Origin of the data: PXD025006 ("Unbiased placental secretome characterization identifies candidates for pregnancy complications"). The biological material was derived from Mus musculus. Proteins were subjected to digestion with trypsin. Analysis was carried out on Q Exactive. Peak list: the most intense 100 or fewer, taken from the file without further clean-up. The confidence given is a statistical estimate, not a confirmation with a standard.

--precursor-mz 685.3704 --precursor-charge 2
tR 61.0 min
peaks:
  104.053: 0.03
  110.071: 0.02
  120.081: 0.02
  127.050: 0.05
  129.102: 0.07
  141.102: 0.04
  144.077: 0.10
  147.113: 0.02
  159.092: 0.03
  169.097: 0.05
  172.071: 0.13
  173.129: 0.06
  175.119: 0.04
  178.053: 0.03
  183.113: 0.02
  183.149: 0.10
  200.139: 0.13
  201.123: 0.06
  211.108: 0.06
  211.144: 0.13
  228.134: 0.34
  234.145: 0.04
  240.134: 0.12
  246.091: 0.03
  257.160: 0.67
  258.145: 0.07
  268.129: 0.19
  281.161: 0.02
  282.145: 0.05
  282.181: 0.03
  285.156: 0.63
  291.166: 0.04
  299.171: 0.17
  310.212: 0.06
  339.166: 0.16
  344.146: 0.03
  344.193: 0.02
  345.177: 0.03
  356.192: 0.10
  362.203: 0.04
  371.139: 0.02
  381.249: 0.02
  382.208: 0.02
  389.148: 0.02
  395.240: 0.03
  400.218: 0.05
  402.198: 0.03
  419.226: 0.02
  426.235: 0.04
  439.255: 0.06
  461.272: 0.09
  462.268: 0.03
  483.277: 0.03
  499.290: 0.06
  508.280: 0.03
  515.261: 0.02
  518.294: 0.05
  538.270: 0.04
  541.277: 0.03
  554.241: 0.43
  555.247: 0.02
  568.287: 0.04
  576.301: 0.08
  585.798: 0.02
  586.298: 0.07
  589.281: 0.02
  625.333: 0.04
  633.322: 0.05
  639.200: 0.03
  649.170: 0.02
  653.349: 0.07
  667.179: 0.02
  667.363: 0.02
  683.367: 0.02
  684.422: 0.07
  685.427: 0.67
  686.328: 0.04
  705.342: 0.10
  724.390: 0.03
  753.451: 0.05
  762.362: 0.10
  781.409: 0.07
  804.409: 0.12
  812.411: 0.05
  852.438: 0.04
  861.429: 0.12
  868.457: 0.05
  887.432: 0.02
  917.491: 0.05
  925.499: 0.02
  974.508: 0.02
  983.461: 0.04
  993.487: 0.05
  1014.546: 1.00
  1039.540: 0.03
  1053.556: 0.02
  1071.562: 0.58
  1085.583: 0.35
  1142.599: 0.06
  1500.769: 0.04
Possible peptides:
  (cam)-NLAPLVEDVQSK [low]
Peak identities:
y1-H2O+	129.102
int(AP-CO)	141.102
a1+	144.077
y1+	147.113
int(AP)	169.097
b1+	172.071
int(PL-CO)	183.149
int(VQ-CO)	200.139
int(PL)	211.144
int(VQ)	228.134
y2+	234.145
a2+	257.160
b2-NH3+	268.129
int(LAP)	282.181
b2+	285.156
int(PLV)	310.212
b3-NH3+	339.166
int(VED)	344.146
y3-H2O+	344.193
y3-NH3+	345.177
b3+	356.192
y3+	362.203
int(APLV)	381.249
int(PLVE)	439.255
y4+	461.272
y5+	576.301
int(PLVEDV)	653.349
y6+	705.342
y7+	804.409
y8+	917.491
y9+	1014.546
y10+	1085.583